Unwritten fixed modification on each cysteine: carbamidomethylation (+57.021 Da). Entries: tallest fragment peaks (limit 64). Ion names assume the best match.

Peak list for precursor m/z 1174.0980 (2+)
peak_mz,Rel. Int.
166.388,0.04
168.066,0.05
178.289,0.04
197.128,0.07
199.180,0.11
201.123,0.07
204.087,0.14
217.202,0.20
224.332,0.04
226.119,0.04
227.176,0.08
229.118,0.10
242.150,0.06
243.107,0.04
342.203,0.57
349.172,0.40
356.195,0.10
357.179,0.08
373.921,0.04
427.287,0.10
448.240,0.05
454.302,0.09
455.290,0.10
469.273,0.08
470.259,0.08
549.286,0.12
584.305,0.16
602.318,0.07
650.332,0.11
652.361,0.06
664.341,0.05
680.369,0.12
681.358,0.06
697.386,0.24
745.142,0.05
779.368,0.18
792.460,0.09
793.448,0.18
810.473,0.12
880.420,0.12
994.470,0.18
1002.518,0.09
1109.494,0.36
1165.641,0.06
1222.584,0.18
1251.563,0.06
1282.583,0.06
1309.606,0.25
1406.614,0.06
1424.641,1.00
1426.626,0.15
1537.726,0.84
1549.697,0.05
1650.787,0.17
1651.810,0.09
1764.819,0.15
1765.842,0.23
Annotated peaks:
349.172 y_3 +SDK
448.240 y_4 +V
549.286 y_5 +T
650.332 y_6 +T
779.368 y_7 +E
880.420 y_8 +T
994.470 y_9 +N
1109.494 y_10 +D
1222.584 y_11 +L
1309.606 y_12 +S
1424.641 y_13 +D
1537.726 y_14 +I
1650.787 y_15 +L
1764.819 y_16 +N
227.176 b_2 +LL
342.203 b_3 +D
455.290 b_4 +L
697.386 b_6 +QN
810.473 b_7 +L
1406.614 y_13-H2O
680.369 b_6-NH3
792.460 b_7-H2O
793.448 b_7-NH3
199.180 a_2
201.123 int. SL
229.118 int. LD
242.150 int. LQ
243.107 int. QN
356.195 int. LQN
357.179 int. DLQ
469.273 int. LQNL
470.259 int. LDLQ
Putative peptide: LLDLQNLIDSLDNTETTVSDK
Match probability: 99%
Competing matches: -
Modified residues: none; Explained intensity: 75%; Bond coverage: 17 of 20; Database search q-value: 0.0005

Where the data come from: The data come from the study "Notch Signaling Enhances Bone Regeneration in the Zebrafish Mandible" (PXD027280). The biological source of the sample is Danio rerio. Experimental condition: material: regenerating mandible tissue. The protease here was trypsin. The mass spectrometer was Q Exactive HF. Fragment m/z values are singly charged equivalents where a charge could be assigned, and as recorded otherwise.